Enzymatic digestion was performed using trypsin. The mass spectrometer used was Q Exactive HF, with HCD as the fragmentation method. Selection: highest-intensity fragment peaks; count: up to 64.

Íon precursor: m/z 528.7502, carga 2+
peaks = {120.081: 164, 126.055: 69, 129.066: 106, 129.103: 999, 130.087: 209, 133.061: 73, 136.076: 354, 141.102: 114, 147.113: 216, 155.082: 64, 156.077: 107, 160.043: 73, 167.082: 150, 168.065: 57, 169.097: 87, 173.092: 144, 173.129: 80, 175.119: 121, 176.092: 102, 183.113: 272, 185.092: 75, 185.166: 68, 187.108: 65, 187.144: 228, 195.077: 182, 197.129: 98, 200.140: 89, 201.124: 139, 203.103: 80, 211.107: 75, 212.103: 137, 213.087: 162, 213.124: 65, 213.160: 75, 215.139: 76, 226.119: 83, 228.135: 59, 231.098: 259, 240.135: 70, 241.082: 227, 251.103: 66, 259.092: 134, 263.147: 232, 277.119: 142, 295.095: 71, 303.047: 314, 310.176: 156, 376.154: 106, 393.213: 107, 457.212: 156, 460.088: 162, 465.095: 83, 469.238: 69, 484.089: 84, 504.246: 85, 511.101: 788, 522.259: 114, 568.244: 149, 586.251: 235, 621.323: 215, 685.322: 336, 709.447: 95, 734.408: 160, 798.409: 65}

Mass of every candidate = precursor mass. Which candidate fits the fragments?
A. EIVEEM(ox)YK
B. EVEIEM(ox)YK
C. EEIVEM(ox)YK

C

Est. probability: 99%
Fragment matches: 129.103 (y1-H2O), 130.087 (y1-NH3), 136.076 (immonium Y), 147.113 (y1), 231.098 (a2), 241.082 (b2-H2O), 259.092 (b2), 310.176 (y2), 376.154 (VEM(ox) internal), 393.213 (y3-CH4SO), 457.212 (y3), 522.259 (y4-CH4SO), 568.244 (y4-H2O), 586.251 (y4), 621.323 (y5-CH4SO), 685.322 (y5), 734.408 (y6-CH4SO), 798.409 (y6)